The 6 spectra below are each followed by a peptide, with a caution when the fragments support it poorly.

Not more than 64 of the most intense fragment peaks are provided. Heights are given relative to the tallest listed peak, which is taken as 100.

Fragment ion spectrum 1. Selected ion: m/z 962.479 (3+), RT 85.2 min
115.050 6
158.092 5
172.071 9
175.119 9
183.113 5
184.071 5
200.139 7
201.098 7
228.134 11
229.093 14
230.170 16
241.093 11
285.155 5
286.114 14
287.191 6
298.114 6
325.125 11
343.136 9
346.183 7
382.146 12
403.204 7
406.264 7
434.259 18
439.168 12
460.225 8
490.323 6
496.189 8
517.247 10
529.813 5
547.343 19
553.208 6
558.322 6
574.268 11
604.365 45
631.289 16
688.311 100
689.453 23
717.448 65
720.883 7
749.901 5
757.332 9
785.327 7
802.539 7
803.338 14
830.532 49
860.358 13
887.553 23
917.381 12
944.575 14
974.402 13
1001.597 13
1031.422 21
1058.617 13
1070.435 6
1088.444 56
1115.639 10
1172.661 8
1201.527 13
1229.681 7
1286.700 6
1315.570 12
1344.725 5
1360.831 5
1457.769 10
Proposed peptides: no peptide assigned

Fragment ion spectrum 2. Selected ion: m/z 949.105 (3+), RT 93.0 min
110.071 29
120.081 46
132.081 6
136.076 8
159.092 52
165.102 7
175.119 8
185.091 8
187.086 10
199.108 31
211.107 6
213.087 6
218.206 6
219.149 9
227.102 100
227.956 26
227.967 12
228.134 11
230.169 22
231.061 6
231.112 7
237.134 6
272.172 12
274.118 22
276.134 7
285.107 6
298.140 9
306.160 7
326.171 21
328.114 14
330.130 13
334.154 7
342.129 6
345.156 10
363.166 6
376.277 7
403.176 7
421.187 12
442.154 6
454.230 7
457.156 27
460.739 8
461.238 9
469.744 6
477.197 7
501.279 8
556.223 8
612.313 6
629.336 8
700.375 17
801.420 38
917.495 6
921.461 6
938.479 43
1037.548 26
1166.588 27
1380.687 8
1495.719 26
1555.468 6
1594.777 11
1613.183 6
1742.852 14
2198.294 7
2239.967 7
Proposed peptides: no confident match

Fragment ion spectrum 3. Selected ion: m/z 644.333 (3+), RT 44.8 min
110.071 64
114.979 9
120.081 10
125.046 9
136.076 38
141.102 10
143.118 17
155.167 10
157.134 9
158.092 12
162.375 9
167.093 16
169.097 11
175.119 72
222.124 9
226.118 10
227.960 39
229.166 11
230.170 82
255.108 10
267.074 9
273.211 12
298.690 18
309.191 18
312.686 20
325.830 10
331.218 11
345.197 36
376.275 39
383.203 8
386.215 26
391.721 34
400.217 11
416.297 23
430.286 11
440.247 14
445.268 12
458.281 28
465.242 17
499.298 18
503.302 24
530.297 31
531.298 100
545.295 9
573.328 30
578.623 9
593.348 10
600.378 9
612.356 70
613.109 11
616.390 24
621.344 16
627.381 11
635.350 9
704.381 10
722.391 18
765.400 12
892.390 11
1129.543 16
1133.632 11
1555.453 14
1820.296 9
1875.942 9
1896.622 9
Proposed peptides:
1. (tmt)-DIYTTQTNHEIPNR | probable, 95%
Peak labels: 110.07 (imm(H)), 136.08 (imm(Y)), 158.09 (y1-NH3+), 175.12 (y1+), 230.17 (cleaved tag), 345.20 (b1+), 383.20 (y6++), 386.22 (y3+), 430.29 (a2+), 458.28 (b2+), 499.30 (y4+), 593.35 (a3+), 621.34 (b3+), 704.38 (b4-H2O+), 722.39 (b4+), 765.40 (y6+)

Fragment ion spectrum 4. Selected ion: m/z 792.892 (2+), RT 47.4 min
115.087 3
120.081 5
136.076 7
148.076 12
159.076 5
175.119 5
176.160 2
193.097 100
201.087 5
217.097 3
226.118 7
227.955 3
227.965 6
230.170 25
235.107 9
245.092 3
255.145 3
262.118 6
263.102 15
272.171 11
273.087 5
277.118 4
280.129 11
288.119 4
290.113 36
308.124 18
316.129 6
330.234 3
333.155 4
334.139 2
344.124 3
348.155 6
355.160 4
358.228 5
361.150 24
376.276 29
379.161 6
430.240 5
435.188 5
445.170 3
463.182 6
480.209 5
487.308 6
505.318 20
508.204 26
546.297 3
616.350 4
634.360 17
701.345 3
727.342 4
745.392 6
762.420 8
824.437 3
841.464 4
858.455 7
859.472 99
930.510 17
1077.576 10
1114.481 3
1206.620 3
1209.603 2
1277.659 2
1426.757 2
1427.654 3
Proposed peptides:
1. (tmt)-QISQGDYYEPR | possible, 40%
2. none of these | possible, 60%
Peak labels: 136.08 (imm(Y)), 175.12 (y1+), 230.17 (cleaved tag), 255.15 (y2-NH3+), 272.17 (y2+), 330.23 (a1+), 358.23 (b1+), 727.34 (y5+), 858.46 (b6+), 1114.48 (y9+)

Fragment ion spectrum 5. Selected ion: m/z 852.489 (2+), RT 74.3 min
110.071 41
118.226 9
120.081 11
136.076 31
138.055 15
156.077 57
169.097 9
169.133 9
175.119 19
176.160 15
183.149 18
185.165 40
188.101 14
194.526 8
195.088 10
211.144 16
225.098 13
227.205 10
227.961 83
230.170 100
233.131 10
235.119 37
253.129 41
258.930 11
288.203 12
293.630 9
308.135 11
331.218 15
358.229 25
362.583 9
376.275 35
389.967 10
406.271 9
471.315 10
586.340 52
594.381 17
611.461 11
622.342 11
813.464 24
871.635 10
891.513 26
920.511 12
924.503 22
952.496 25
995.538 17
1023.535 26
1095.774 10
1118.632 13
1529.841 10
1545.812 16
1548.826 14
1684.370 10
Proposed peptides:
1. (tmt)-QIDINPAEFAK(tmt) | likely, 70%
2. none of these | unlikely, 30%
Peak labels: 120.08 (imm(F)), 230.17 (cleaved tag), 358.23 (b1+), 376.28 (y1+), 471.32 (b2+), 586.34 (b3+), 594.38 (y3+), 813.46 (b5+), 891.51 (y6+), 1118.63 (y8+)

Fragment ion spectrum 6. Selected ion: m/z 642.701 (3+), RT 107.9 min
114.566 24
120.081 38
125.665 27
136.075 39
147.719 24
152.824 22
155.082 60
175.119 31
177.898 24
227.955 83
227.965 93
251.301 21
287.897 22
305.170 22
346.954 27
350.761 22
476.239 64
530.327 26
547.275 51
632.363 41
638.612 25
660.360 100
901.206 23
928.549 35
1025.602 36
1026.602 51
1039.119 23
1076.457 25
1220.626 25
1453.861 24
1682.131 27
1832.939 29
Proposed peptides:
1. (tmt)-MDALLQPGIIDEILR | probable, 95%
Peak labels: 175.12 (y1+), 476.24 (b2+), 530.33 (y4+), 547.28 (b3+), 632.36 (a4+), 660.36 (b4+), 928.55 (y8+), 1025.60 (y9+)

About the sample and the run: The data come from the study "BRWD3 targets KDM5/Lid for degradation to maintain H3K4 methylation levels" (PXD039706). The sample comes from Drosophila melanogaster. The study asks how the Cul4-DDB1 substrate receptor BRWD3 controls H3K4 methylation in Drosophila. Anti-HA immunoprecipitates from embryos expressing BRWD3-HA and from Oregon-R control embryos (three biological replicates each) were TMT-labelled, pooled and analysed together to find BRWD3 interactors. The sample: material: embryos; time: 18-24 h after egg laying; extract: anti-HA immunoprecipitation; mixed conditions: BRWD3-HA IP and Oregon-R control IP, 3 replicates each. The peptides result from digestion with trypsin. Instrument and fragmentation method: Orbitrap Fusion, HCD.